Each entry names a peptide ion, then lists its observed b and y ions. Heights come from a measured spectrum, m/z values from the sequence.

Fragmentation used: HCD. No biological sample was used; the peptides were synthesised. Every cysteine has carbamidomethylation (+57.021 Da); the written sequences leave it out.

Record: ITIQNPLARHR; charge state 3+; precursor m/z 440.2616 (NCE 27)
175.119 6 <y1>
215.139 11 <b2>
312.178 1 <y2>
375.230 5 <y6++>
432.252 12 <y7++>
496.281 31 <y8++>
552.823 90 <y9++>
603.347 100 <y10++>

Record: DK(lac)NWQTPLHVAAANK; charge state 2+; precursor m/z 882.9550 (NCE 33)
147.113 35 <y1>
261.156 28 <y2>
316.150 100 <b2>
332.193 24 <y3>
403.230 29 <y4>
430.193 91 <b3>
474.267 52 <y5>
511.293 15 <y10++>
573.336 31 <y6>
616.273 27 <b4>
710.394 25 <y7>
920.531 83 <y9>
1021.579 45 <y10>
1149.637 25 <y11>
1192.575 11 <b9>
1291.643 11 <b10>
1335.717 24 <y12>
1433.717 13 <b12>
1449.760 10 <y13>

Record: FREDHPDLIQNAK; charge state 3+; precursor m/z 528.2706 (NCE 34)
147.113 20 <y1>
218.150 13 <y2>
287.171 1 <y5++>
304.177 3 <b2>
332.193 12 <y3>
343.156 14 <b5++>
391.683 2 <b6++>
433.219 3 <b3>
449.196 70 <b7++>
449.753 40 <y8++>
460.251 18 <y4>
505.738 51 <b8++>
548.246 84 <b4>
562.280 23 <b9++>
573.336 22 <y5>
626.309 19 <b10++>
683.331 12 <b11++>
685.305 100 <b5>
686.420 30 <y6>
718.849 3 <b12++>
801.446 43 <y7>
897.385 7 <b7>
898.499 18 <y8>
1010.469 8 <b8>
1123.553 8 <b9>
1251.612 1 <b10>

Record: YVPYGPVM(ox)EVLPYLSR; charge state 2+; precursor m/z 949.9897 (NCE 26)
262.151 1 <y2>
263.139 1 <b2>
635.351 8 <y5>
660.355 4 <y11++>
688.866 9 <y12++>
748.435 3 <y6>
770.397 2 <y13++>
818.924 100 <y14++>
847.504 1 <y7>
868.458 2 <y15++>
976.546 2 <y8>
1123.582 2 <y9>
1319.703 5 <y11>
1376.724 5 <y12>
1539.788 1 <y13>
1636.840 4 <y14>

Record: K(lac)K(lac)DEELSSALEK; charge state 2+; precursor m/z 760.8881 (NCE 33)
147.113 27 <y1>
276.155 24 <y2>
389.239 15 <y3>
401.239 43 <b2>
444.221 8 <b6++>
460.277 12 <y4>
516.266 21 <b3>
547.309 20 <y5>
634.341 33 <y6>
645.309 7 <b4>
747.425 22 <y7>
774.352 13 <b5>
876.467 18 <y8>
887.436 5 <b6>
1005.510 22 <y9>
1120.537 100 <y10>
1320.653 27 <y11>